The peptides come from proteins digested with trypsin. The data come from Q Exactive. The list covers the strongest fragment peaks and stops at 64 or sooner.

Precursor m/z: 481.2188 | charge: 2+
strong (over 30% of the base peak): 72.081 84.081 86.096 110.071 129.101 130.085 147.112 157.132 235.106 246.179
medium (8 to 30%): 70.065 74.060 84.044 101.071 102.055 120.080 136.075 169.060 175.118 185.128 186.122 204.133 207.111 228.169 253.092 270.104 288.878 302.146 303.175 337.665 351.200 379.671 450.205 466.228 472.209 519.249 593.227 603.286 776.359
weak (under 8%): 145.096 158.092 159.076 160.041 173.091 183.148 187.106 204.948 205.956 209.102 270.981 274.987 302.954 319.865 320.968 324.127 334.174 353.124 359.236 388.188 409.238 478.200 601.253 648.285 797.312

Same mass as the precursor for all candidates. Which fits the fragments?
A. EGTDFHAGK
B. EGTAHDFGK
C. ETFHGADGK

Candidate B. b and y ions matched in the spectrum: 4 for A, 8 for B and 2 for C.

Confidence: very high, 99%
Fragment ions:
129.10,y1-H2O
84.08,K-NH3 immonium
147.11,y1
110.07,H immonium
130.09,y1-NH3
204.13,y2
84.04,E-H2O immonium
351.20,y3
102.06,a1
593.23,b6-H2O
74.06,T immonium
603.29,y5
302.15,y5^2+
466.23,y4
379.67,y7-NH3^2+
120.08,F immonium
169.06,b2-H2O
186.12,y2-H2O
337.67,y6^2+
270.10,b3-H2O
472.21,precursor-H2O^2+
478.20,b5-H2O
388.19,y7^2+
797.31,b8-H2O
159.08,a2
334.17,y3-NH3
324.13,internal-AHD
187.11,y2-NH3